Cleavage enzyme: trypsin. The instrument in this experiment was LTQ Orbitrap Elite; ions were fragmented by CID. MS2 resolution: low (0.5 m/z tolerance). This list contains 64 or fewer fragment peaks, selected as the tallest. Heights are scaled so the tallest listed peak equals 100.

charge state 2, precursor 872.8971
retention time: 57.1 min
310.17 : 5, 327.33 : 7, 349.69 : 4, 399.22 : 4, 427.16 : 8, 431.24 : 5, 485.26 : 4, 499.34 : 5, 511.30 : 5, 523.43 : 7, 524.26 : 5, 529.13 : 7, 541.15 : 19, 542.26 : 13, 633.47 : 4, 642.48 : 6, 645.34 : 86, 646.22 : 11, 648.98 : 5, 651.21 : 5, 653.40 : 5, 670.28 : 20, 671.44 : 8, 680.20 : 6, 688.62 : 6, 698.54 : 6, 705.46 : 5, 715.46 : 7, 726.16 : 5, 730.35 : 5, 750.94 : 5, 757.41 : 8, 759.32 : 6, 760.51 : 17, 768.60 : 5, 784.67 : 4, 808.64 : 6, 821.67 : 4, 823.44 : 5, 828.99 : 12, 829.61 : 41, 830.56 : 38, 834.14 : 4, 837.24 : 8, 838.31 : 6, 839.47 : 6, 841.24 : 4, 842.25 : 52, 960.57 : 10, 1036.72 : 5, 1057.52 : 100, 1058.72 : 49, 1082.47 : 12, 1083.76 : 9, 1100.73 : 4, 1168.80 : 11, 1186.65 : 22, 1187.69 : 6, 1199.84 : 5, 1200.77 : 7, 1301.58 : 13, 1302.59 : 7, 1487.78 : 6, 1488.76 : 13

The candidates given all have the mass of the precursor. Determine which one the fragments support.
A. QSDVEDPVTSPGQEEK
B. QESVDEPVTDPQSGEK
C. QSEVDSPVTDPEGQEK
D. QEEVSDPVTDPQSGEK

Option: B; peptide: QESVDEPVTDPQSGEK. b and y ions that find a matching peak: 3 for A, 13 for B, 7 for C and 11 for D.

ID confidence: 0.99
Peak assignments: {"y6": 645.34, "y7": 760.51, "y8(2+)": 431.24, "y9": 960.57, "y10": 1057.52, "y11": 1186.65, "y12": 1301.58, "y14": 1487.78, "b4-17": 427.16, "b5-18": 541.15, "b6-18": 670.28, "b10-18": 1082.47, "a7": 757.41, "y6+i": 646.22, "b6-18+i": 671.44, "y10+i": 1058.72, "y11+i": 1187.69, "y12+i": 1302.59}